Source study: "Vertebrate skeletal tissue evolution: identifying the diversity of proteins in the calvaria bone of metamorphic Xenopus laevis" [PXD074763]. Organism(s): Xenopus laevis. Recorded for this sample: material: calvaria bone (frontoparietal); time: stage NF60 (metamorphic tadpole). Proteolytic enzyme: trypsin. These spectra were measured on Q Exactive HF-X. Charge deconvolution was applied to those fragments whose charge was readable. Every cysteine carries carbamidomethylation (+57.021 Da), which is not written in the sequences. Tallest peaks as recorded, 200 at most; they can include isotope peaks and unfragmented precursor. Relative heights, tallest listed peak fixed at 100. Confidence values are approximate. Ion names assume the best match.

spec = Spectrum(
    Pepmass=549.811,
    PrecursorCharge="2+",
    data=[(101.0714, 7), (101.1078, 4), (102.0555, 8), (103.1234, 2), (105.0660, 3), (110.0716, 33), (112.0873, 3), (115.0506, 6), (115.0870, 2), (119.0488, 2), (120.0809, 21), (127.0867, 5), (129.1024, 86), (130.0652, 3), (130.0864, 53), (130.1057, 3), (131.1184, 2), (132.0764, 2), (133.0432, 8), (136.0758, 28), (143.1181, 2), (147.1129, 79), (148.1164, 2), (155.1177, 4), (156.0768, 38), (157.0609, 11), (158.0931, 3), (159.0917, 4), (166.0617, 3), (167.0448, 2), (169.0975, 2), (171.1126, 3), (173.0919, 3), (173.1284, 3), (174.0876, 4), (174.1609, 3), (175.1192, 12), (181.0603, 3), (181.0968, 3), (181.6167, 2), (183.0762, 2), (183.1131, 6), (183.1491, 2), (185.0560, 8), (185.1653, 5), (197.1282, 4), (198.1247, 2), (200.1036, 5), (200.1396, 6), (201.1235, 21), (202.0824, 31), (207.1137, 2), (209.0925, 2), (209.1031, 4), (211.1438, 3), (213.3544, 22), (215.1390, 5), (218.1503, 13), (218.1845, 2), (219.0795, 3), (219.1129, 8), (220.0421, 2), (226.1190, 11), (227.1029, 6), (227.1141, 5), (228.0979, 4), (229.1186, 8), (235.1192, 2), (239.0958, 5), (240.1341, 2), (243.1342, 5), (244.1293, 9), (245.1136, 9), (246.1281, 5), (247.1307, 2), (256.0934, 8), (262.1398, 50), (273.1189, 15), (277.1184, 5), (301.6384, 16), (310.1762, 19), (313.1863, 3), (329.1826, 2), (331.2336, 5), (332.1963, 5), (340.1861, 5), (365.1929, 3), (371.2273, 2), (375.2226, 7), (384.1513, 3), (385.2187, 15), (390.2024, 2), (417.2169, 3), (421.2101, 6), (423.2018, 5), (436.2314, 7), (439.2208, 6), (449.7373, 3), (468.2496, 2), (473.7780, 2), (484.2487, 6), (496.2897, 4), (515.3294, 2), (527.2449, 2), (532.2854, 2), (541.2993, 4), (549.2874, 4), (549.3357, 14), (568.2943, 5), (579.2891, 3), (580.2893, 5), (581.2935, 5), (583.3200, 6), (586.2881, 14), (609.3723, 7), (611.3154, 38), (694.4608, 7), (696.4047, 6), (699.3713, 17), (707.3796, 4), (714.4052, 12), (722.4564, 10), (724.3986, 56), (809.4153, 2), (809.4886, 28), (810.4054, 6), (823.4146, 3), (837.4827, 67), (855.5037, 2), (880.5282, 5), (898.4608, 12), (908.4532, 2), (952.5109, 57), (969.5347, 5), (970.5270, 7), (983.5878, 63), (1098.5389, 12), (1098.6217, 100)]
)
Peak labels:
y1 147.1129
y2 262.1398
y3 375.2226
y6 714.4052
y8 983.5878
b2 229.1186
b3 385.2187
b5 611.3154
b6 724.3986
b7 837.4827
b8 952.5109
y1-H2O 129.1024
y1-NH3 130.0864
y2-H2O 244.1293
y2-NH3 245.1136
b8-NH3^2+ 468.2496
a2 201.1235
a5 583.3200
a6 696.4047
a7 809.4886
precursor-NH3^2+ 541.2993
precursor 1098.6217
PEL internal 340.1861
LRPE internal 496.2897
PELLD internal 568.2943
K immonium 101.1078
E immonium 102.0555
R-NH3 immonium 112.0873
y1-H2O iso1 130.1057
y1 iso1 148.1164
Rank 1: DLRPELLDK
Confidence: confident
Modifications: none
Chemical formula: C48H83N13O16
Calculated mass: 1097.6081 Da
Intensity explained: 54%
Backbone bonds with an ion: 7 of 8
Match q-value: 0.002
Observed mass: 1097.607 Da
Order taken from the database: P4-E5